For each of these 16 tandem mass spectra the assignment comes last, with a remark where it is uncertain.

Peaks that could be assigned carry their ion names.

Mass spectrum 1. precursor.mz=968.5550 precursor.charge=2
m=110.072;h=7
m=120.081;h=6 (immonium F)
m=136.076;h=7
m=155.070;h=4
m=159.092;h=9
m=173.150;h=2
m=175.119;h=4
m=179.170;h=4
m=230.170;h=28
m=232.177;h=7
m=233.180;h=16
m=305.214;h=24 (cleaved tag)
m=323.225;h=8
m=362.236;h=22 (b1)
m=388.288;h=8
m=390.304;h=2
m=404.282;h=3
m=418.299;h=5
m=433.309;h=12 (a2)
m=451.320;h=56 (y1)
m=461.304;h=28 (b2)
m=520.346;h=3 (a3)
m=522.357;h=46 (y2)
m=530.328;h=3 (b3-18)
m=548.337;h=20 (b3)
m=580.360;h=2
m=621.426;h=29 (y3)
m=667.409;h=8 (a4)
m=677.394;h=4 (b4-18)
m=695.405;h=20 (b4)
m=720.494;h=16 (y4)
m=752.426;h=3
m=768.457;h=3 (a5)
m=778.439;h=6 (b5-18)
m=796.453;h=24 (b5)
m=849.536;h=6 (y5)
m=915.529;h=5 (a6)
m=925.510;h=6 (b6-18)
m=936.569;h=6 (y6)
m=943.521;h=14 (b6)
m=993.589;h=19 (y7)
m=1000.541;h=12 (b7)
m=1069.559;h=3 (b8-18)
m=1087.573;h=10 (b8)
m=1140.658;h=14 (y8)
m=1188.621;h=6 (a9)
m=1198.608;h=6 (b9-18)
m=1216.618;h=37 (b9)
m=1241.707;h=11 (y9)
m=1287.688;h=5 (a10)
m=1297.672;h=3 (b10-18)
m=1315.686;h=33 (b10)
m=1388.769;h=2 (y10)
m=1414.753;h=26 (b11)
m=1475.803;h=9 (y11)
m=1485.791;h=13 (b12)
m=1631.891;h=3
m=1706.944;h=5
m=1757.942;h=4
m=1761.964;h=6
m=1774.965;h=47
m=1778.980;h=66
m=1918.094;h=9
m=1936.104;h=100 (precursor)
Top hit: (tmtpro)-GVSFTFGSEVVAK(tmtpro) (prob. 99%)

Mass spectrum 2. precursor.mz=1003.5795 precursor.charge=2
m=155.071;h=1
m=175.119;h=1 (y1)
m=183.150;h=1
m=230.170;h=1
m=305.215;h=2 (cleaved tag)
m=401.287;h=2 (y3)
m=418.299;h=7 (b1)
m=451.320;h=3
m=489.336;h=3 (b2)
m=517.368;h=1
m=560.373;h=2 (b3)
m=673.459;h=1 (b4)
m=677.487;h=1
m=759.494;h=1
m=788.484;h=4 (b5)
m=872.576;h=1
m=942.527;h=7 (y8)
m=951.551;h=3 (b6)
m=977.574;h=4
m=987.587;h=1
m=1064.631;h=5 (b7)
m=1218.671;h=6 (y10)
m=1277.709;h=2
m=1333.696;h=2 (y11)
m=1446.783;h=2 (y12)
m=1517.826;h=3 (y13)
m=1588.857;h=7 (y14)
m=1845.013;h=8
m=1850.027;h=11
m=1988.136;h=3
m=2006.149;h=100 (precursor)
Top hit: (tmtpro)-IAALDYIPTVEDILR (prob. 99%)

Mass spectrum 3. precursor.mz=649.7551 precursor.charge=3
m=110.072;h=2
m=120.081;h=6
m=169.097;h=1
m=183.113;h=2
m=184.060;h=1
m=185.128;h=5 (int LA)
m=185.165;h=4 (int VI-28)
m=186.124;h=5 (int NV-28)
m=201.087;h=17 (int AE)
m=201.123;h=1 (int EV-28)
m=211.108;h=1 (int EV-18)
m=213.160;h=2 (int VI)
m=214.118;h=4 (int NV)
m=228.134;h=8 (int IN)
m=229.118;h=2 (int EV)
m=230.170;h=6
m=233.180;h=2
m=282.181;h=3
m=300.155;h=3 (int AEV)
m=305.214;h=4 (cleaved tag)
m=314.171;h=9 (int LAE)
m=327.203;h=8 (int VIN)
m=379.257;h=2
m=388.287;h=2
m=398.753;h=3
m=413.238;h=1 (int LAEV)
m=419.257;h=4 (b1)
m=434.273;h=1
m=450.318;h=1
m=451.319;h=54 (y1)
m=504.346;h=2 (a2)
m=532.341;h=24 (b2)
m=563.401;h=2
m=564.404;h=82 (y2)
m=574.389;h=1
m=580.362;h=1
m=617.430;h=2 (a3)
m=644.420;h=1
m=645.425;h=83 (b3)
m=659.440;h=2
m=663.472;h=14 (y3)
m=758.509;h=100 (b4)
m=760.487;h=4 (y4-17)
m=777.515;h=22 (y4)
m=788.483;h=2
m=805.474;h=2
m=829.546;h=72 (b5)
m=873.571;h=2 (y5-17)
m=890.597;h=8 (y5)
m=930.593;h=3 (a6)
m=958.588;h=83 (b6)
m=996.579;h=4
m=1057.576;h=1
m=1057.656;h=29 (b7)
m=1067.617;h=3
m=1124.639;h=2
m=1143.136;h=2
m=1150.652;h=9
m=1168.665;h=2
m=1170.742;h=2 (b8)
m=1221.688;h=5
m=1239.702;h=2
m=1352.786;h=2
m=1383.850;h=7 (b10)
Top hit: (tmtpro)-NLLLAEVINVIK(tmtpro) (prob. 99%)

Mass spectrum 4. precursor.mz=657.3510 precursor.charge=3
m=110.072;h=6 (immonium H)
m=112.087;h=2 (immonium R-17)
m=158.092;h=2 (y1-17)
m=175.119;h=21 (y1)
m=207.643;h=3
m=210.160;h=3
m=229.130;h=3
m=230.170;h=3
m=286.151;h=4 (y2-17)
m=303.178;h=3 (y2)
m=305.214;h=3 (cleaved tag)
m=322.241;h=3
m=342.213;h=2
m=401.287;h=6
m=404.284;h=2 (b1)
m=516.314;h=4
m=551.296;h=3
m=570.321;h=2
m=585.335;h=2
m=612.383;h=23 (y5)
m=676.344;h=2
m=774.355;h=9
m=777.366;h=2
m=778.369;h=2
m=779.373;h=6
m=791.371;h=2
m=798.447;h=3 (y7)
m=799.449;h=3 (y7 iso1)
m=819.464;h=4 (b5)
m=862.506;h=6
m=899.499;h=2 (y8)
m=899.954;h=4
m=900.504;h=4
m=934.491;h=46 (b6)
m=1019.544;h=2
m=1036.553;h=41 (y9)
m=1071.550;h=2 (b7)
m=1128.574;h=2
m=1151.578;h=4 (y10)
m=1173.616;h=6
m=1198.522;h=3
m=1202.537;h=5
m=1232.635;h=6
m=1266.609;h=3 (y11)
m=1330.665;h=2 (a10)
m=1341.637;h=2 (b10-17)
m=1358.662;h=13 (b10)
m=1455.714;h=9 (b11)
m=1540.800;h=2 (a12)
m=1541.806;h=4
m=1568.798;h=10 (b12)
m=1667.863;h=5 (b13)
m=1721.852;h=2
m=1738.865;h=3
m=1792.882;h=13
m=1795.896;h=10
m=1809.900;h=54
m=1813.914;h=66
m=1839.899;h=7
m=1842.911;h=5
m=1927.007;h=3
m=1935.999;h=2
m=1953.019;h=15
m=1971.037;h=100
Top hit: (tmtpro)-VSGRDDHTGEPLVQR (prob. 99%)

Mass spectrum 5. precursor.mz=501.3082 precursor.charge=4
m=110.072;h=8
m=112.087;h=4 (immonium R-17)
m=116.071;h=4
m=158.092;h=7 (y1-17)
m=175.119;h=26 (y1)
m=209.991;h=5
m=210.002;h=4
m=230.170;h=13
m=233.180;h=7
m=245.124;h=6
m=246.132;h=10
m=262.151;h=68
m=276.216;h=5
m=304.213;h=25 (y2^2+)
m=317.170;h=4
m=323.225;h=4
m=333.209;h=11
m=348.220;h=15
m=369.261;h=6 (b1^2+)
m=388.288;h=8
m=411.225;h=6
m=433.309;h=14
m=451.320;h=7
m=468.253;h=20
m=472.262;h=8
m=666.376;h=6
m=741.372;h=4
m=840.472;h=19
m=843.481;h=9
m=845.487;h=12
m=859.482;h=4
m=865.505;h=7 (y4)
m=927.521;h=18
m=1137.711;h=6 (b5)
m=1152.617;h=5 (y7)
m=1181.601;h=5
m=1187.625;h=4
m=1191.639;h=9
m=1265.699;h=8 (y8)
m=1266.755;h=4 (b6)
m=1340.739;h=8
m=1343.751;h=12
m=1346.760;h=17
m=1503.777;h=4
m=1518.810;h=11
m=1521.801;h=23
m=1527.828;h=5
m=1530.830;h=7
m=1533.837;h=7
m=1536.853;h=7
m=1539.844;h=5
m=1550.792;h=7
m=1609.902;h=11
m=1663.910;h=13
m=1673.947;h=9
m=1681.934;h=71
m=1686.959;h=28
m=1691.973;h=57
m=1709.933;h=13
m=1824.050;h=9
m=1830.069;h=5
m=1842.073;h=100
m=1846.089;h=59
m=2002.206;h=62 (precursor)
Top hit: (tmtpro)-K(tmtpro)IGTEEEK(tmtpro)R (prob. 90%)

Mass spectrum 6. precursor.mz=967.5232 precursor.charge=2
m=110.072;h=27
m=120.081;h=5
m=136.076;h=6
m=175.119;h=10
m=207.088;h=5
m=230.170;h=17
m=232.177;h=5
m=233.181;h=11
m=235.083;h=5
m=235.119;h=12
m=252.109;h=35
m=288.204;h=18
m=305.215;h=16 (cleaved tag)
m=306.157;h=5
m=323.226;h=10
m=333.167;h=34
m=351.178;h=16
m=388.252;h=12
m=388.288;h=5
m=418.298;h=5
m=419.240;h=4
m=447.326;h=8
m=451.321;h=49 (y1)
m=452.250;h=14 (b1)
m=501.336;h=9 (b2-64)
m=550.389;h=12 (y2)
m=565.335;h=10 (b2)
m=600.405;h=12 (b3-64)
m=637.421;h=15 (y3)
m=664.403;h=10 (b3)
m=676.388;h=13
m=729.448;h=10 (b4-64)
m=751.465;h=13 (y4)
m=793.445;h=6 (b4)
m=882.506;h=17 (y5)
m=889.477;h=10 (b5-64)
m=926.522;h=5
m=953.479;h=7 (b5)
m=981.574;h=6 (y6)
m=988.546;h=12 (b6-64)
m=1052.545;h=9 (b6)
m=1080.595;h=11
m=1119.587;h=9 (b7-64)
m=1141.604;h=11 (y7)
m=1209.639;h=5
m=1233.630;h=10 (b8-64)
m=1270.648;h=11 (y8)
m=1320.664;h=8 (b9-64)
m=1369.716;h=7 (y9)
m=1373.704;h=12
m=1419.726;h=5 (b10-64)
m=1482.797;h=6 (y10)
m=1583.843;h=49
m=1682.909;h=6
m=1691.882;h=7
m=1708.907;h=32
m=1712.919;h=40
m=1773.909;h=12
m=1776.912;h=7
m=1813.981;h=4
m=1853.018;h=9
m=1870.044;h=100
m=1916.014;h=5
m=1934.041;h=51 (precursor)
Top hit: (tmtpro)-M(ox)IVEC(cam)VMNSVK(tmtpro) (prob. 99%)

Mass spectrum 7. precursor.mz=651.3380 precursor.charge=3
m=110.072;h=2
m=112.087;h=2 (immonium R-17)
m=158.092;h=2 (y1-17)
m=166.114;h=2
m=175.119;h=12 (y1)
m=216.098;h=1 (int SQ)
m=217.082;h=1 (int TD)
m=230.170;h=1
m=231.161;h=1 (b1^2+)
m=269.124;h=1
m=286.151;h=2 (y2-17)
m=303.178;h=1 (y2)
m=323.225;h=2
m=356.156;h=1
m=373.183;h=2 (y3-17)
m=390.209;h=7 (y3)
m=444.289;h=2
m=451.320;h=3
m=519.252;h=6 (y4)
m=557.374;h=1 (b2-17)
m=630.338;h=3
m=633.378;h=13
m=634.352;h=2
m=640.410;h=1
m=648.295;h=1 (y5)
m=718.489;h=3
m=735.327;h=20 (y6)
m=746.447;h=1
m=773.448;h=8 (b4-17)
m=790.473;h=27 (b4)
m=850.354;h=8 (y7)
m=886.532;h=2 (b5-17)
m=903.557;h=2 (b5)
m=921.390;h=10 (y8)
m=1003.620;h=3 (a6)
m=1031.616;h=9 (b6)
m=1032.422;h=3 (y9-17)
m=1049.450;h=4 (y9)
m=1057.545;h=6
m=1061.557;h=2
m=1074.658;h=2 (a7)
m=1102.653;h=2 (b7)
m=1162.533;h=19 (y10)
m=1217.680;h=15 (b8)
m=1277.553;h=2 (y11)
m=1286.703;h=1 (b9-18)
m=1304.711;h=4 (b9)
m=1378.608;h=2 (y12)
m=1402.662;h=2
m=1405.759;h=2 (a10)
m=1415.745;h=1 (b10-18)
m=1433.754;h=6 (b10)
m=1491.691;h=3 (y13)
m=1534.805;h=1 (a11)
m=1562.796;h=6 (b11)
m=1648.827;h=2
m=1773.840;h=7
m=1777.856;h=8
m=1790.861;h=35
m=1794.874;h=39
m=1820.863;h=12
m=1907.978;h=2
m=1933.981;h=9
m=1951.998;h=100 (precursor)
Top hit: (tmtpro)-RLTDLQADSEESQR (prob. 99%)

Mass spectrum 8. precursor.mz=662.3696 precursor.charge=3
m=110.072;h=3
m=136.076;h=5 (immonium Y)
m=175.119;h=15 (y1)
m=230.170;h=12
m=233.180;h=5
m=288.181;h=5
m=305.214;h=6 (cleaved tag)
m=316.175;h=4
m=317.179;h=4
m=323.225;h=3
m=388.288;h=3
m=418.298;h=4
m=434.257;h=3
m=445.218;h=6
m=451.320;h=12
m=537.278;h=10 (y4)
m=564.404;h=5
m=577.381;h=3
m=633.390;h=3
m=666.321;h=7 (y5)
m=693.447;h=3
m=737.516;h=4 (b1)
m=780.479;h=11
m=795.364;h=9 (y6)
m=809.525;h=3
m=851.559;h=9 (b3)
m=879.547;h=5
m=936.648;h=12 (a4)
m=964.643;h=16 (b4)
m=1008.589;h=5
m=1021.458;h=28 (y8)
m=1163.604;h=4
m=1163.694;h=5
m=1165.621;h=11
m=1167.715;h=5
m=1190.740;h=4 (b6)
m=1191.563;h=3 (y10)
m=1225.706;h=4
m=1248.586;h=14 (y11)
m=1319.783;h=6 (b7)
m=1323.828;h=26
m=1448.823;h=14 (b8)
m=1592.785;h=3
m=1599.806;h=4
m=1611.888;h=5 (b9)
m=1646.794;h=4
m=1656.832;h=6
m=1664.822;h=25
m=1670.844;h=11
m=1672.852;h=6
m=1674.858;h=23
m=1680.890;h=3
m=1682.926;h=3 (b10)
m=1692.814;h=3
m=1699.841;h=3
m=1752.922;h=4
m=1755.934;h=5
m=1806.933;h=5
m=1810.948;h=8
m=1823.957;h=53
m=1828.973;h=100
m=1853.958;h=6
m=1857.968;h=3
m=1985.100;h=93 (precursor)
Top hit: (tmtpro)-K(tmtpro)GGLPEEEYAQR (prob. 99%)

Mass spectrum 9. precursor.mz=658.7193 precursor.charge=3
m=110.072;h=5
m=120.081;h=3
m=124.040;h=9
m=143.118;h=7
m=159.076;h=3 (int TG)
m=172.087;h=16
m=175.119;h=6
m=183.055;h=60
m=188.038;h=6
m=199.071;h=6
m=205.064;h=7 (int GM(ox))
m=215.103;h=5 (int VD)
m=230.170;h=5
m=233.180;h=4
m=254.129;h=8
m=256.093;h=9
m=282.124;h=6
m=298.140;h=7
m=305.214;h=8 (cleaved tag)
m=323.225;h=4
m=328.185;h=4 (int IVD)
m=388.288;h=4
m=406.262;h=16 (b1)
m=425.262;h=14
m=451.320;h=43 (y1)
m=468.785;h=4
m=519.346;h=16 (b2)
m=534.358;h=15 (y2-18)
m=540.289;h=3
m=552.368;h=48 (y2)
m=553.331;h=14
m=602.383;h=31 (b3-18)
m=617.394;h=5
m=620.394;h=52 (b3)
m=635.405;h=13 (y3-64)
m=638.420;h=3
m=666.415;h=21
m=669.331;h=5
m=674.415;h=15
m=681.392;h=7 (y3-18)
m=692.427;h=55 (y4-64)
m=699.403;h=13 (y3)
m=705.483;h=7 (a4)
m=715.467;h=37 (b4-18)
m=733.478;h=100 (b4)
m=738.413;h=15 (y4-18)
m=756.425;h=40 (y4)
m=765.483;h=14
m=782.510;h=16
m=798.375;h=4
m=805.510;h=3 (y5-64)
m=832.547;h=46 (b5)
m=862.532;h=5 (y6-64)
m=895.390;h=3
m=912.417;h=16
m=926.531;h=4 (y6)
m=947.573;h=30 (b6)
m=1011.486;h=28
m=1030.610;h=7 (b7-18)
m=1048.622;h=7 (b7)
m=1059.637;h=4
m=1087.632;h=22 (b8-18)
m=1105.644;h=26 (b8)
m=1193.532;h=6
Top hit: (tmtpro)-TLTIVDTGIGM(ox)TK(tmtpro) (prob. 80%) / (tmtpro)-TLTLVDTGIGM(ox)TK(tmtpro) (prob. 15%)
I/L variants: identical fragment masses.

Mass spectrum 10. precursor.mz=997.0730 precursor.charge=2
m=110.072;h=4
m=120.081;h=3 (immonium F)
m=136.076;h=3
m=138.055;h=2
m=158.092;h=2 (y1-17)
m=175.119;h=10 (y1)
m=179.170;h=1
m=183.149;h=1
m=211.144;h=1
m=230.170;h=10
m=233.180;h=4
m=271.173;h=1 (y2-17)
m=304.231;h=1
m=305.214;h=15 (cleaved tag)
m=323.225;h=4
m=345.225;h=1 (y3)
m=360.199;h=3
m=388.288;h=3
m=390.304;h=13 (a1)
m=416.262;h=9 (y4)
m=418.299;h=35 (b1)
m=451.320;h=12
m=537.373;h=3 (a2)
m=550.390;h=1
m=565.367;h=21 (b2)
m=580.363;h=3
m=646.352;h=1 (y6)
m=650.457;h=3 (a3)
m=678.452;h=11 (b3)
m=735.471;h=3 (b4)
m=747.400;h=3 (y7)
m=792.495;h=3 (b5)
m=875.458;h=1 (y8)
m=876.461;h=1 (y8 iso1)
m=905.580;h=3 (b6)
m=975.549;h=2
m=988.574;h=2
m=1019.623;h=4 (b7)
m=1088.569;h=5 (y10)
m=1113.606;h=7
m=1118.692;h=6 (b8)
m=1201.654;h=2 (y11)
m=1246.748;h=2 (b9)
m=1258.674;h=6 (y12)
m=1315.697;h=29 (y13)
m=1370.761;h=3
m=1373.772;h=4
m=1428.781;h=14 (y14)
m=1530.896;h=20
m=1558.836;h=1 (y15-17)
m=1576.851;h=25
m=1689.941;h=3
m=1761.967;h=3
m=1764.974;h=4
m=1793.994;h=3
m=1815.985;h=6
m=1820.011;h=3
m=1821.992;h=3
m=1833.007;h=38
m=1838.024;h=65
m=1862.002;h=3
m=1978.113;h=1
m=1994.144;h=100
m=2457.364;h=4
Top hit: (tmtpro)-LFIGGLNVQTTEAGLR (prob. 99%)

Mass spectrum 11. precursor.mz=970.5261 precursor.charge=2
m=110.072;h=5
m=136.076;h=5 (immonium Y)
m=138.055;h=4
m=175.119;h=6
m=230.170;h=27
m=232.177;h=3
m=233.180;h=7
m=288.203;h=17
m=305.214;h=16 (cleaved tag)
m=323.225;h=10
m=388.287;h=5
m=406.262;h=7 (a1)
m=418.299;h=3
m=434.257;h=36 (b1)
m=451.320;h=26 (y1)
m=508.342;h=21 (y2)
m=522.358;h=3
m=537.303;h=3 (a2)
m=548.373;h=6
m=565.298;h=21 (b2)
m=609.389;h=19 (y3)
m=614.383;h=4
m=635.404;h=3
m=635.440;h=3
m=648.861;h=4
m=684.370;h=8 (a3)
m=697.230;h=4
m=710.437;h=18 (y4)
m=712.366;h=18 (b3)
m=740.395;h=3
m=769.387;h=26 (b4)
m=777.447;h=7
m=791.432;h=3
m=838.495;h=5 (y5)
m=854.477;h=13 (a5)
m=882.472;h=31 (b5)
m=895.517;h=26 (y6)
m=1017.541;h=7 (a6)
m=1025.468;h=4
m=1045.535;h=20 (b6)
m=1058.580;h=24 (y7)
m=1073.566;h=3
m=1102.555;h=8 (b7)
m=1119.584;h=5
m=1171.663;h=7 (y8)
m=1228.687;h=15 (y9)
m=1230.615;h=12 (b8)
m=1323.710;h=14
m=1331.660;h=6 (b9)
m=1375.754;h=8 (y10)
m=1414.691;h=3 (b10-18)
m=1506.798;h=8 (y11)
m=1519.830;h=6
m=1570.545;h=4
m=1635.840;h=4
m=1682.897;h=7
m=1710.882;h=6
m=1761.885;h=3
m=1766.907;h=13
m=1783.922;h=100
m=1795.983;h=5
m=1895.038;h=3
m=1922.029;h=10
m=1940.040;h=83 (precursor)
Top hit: (tmtpro)-EMFGLYGQTTGK(tmtpro) (prob. 99%)

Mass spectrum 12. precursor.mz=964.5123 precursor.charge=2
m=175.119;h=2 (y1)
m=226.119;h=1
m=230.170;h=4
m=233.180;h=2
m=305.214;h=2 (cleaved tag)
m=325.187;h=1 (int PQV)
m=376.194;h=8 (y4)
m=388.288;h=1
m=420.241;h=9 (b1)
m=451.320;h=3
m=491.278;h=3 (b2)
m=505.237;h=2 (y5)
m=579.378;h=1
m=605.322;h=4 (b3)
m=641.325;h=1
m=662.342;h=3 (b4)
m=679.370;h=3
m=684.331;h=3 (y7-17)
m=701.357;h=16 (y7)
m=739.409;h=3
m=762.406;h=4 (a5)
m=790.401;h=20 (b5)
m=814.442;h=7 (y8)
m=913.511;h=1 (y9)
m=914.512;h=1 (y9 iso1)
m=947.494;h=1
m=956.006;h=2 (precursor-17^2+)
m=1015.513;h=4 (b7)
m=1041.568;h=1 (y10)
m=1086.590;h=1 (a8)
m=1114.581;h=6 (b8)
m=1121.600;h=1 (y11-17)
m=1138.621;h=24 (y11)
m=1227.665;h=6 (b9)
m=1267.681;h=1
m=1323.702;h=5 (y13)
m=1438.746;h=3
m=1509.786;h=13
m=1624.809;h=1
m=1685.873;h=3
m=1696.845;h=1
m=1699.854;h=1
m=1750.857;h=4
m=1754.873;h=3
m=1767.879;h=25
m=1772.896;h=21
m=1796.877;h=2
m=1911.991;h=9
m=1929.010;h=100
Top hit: (tmtpro)-DANGQPQVLPVEGGSR (prob. 99%)

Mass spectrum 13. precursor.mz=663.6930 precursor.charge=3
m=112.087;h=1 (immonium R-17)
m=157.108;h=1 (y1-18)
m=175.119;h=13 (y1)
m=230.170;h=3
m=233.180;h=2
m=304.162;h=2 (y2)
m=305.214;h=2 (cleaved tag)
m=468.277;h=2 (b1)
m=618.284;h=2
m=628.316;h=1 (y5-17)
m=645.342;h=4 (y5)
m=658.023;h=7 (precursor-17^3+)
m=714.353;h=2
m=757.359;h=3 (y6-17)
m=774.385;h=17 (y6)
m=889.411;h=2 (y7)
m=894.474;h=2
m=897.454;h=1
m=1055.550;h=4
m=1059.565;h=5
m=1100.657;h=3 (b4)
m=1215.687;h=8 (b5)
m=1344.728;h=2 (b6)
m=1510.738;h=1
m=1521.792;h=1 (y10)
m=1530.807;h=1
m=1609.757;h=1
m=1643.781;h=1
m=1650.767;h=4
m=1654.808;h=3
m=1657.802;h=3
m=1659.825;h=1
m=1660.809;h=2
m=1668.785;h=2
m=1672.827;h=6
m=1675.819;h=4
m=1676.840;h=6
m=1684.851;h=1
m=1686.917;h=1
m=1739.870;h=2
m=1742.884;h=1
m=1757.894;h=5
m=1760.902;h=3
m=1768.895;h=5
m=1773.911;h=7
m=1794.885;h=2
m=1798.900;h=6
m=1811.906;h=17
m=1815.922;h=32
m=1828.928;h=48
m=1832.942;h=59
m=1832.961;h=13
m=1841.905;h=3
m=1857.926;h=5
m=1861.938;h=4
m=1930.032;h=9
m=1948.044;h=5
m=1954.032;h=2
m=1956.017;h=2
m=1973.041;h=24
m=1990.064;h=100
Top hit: (tmtpro)-YK(tmtpro)AEDEANRER (prob. 90%)

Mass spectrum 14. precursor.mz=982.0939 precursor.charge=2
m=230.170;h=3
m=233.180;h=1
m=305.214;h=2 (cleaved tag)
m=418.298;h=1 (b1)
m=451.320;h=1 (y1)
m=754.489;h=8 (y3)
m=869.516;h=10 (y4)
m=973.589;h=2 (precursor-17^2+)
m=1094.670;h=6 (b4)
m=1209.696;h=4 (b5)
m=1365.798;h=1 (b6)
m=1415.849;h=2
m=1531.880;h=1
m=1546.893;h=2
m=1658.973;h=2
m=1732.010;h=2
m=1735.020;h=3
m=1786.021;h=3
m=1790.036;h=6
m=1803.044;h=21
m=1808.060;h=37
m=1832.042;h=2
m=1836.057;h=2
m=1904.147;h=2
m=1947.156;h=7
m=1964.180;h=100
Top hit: (tmtpro)-LK(tmtpro)EDDRFK(tmtpro) (prob. 90%)

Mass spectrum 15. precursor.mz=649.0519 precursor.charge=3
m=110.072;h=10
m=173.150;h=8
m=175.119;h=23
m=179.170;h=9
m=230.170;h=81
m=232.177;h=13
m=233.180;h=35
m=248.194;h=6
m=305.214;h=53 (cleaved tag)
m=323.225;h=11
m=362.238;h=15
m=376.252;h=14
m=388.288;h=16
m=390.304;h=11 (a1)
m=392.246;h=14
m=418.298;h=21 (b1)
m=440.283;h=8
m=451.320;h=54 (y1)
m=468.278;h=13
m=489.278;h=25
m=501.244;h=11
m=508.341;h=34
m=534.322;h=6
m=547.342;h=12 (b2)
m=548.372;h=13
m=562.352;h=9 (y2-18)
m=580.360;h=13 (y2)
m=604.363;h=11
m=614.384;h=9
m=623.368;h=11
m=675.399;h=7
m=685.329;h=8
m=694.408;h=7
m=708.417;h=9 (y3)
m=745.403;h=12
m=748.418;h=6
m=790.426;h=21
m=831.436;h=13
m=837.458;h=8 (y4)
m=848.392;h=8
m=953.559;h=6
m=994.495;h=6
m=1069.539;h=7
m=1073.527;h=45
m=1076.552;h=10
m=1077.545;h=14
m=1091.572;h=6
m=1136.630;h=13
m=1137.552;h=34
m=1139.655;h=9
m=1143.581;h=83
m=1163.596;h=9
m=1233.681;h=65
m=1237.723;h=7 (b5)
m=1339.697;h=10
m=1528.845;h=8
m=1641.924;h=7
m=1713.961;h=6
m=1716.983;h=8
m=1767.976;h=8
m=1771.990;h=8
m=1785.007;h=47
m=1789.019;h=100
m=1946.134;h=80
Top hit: (tmtpro)-IEK(tmtpro)EEQEK(tmtpro) (prob. 90%)

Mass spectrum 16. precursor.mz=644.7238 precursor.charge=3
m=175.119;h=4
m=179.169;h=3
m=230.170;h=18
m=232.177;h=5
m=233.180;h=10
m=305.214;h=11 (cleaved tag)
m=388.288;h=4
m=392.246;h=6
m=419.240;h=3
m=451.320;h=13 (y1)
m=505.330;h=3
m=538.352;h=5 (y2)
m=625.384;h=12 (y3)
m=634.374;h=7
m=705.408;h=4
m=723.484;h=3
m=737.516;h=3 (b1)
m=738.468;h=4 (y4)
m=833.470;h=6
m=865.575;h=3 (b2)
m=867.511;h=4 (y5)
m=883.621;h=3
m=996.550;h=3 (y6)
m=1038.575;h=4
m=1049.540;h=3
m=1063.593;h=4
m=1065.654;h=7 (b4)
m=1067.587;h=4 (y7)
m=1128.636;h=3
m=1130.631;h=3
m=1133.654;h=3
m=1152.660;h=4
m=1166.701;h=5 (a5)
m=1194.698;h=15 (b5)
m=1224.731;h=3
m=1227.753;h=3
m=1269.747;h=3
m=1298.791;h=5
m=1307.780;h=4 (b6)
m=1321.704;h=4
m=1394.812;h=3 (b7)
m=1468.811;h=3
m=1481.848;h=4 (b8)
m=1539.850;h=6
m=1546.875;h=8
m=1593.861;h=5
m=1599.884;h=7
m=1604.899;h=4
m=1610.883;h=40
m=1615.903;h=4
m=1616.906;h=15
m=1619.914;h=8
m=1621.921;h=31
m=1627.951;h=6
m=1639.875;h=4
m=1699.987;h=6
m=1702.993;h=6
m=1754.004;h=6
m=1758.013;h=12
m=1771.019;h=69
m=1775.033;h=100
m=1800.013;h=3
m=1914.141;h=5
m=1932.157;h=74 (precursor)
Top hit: (tmtpro)-K(tmtpro)QAEEISSK(tmtpro) (prob. 90%)

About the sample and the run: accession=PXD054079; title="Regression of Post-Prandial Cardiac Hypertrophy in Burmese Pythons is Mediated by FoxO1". The sample was sourced from Python bivittatus. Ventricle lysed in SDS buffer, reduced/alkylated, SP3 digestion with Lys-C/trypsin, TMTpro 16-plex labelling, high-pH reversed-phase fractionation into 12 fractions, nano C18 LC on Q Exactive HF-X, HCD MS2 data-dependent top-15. Proteins were proteolysed with trypsin. Measured on Q Exactive HF-X. Charge deconvolution was applied to those fragments whose charge was readable.